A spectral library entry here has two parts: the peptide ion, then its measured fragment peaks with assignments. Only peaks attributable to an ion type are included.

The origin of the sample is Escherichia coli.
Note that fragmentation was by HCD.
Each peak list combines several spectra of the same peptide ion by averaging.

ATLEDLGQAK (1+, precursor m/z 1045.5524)
86.097|41.53 L/I immonium
101.072|8.01 Q immonium
129.102|12.62 y1-18
147.113|10.17 y1
186.087|9.44 int. GQ
215.139|6.76 int. TL
218.150|21.11 y2
229.118|7.77 int. DL
243.134|8.30 int. LE
257.124|6.82 int. GQA
286.176|7.69 b3
299.171|10.44 int. LGQ
328.198|15.89 y3-18
346.208|21.14 y3
370.208|5.84 int. LGQA
403.229|100.00 y4
415.221|9.69 b4
512.235|21.07 b5-18
516.314|71.20 y5
530.245|31.67 b5
615.334|7.51 a6
625.318|16.07 b6-18
631.340|32.84 y6
643.328|13.63 b6
682.343|7.81 b7-18
700.351|9.21 b7
760.383|10.84 y7
810.399|6.41 b8-18
828.407|11.44 b8
873.468|8.55 y8
899.443|9.84 b9
1027.543|16.70 p-18
1028.525|7.63 p-17
Estimated probability: 99%